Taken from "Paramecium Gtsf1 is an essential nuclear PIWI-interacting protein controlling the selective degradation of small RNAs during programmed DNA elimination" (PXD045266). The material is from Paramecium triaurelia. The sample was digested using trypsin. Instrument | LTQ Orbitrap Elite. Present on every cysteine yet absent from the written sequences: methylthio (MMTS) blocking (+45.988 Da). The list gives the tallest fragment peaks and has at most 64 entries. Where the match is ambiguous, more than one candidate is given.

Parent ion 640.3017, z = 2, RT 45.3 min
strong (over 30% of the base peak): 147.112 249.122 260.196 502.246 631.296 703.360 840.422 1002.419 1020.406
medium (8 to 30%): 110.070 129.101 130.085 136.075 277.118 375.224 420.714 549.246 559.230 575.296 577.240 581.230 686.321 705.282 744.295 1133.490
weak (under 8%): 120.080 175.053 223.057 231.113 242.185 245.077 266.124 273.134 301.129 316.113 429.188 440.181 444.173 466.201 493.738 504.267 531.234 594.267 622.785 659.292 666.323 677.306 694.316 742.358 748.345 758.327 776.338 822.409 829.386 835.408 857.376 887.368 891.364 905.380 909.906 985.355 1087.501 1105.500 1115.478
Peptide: EFYHQAEDLK
Certainty: 0.99
Could also be: -
Calculated monoisotopic mass: 1278.5881 Da
Backbone bonds with an ion: 7 of 9
Protein match: J domain-containing protein (POCTA_138.1.T1020132, A0A8S1WTH6)
Peak assignments:
110.07	Imm-H
120.08	Imm-F
129.10	y1-H2O+
130.09	y1-NH3+
136.08	Imm-Y
147.11	y1+
242.19	y2-H2O+
245.08	internal ED
249.12	a2+
260.20	y2+
266.12	internal HQ
273.13	internal YH-CO
277.12	b2+
301.13	internal YH
316.11	internal AED
375.22	y3+
420.71	y7++
429.19	internal YHQ
440.18	b3+
444.17	internal QAED
466.20	internal HQAE
502.25	y8++
504.27	y4+
549.25	a4+
559.23	b4-H2O+
577.24	b4+
631.30	p-H2O++
703.36	y6+
748.35	a6+
758.33	b6-H2O+
776.34	b6+
822.41	y7-H2O+
840.42	y7+
887.37	b7-H2O+
905.38	b7+
1020.41	b8+
1105.50	a9+
1115.48	b9-H2O+
1133.49	b9+